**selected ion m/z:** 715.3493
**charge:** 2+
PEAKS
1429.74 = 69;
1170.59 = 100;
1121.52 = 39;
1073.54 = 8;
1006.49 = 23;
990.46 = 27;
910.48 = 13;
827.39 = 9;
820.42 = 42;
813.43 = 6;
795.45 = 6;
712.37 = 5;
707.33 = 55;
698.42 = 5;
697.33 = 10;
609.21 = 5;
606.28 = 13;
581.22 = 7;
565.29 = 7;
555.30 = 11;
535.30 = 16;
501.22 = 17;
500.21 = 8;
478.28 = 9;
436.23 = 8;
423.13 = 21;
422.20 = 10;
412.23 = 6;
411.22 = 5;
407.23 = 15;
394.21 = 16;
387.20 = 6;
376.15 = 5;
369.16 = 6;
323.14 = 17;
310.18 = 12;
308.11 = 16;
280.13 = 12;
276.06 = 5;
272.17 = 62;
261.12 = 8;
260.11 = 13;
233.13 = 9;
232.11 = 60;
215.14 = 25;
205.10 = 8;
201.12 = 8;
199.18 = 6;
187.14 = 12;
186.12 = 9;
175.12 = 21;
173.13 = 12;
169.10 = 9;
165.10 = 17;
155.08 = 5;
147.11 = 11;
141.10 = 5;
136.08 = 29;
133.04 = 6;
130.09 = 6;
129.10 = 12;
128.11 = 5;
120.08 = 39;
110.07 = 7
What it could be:
1. C[Carbamidomethyl]VPYDFIGPPHK | 99%
Modifications: carbamidomethylation on C1; Molecular formula: C67H96N16O17S; Calculated monoisotopic mass: 1428.6860 Da; Error: -1.4 ppm; Explained intensity: 32%; Observed mass: 1428.684 Da; Order taken from the database: C1-V2, F6-I7, P9-H11
Ions assigned:
- 147.11: y_1+
- 478.28: y_4+
- 535.30: y_5+
- 795.45: y_7+
- 910.48: y_8+
- 1073.54: y_9+
- 1170.59: y_10+
- 260.11: b_2+
- 129.10: y_1-H2O+
- 130.09: y_1-NH3+
- 133.04: a_1+
- 232.11: a_2+
- 376.15: internal-PYD
- 110.07: immonium H
- 120.08: immonium F
- 136.08: immonium Y

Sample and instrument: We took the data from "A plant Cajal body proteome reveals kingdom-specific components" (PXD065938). The specimen is from Nicotiana benthamiana. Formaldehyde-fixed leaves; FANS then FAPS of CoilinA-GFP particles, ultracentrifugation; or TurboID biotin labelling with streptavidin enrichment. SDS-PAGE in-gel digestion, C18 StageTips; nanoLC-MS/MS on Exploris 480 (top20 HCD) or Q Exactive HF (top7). The sample: material: leaf nuclear fractions and isolated Cajal bodies; extract: fluorescence-activated sorted nuclei and particles, crosslink reversed; method: label-free, Orbitrap Exploris 480, top20 HCD; pooled peak list. Digestion protease: trypsin. Fragment m/z values are singly charged equivalents where a charge could be assigned, and as recorded otherwise.